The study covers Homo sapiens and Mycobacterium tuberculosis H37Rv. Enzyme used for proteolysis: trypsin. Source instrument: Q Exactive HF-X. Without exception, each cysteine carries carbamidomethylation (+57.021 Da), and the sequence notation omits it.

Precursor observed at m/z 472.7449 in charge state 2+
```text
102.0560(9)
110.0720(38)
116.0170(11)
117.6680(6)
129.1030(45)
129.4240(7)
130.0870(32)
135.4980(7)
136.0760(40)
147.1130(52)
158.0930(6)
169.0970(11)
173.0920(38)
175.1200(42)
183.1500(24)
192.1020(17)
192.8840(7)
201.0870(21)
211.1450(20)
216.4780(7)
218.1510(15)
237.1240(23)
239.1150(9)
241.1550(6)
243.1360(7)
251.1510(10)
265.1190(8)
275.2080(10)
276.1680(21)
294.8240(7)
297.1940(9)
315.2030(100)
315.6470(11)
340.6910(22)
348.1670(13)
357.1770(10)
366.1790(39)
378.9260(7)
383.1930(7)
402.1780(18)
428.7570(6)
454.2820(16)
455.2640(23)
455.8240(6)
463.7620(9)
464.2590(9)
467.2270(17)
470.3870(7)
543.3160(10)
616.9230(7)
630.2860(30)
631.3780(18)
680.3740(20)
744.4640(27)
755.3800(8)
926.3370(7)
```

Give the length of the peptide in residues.
It contains 8 residues.

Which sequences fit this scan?
YTHIDPAK
Estimated confidence: probable

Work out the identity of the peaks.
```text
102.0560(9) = unassigned
110.0720(38) = immonium H
116.0170(11) = unassigned
117.6680(6) = unassigned
129.1030(45) = y1-H2O
129.4240(7) = unassigned
130.0870(32) = y1-NH3
135.4980(7) = unassigned
136.0760(40) = immonium Y
147.1130(52) = y1
158.0930(6) = unassigned
169.0970(11) = int. PA
173.0920(38) = unassigned
175.1200(42) = unassigned
183.1500(24) = unassigned
192.1020(17) = unassigned
192.8840(7) = unassigned
201.0870(21) = unassigned
211.1450(20) = unassigned
216.4780(7) = unassigned
218.1510(15) = y2
237.1240(23) = a2
239.1150(9) = int. TH
241.1550(6) = unassigned
243.1360(7) = unassigned
251.1510(10) = int. HI
265.1190(8) = b2
275.2080(10) = unassigned
276.1680(21) = unassigned
294.8240(7) = unassigned
297.1940(9) = y3-H2O
315.2030(100) = y3
315.6470(11) = b5^2+
340.6910(22) = y6^2+
348.1670(13) = unassigned
357.1770(10) = unassigned
366.1790(39) = int. HID
378.9260(7) = unassigned
383.1930(7) = unassigned
402.1780(18) = b3
428.7570(6) = unassigned
454.2820(16) = unassigned
455.2640(23) = unassigned
455.8240(6) = unassigned
463.7620(9) = unassigned
464.2590(9) = unassigned
467.2270(17) = int. THID
470.3870(7) = unassigned
543.3160(10) = y5
616.9230(7) = unassigned
630.2860(30) = b5
631.3780(18) = unassigned
680.3740(20) = y6
744.4640(27) = unassigned
755.3800(8) = unassigned
926.3370(7) = unassigned
```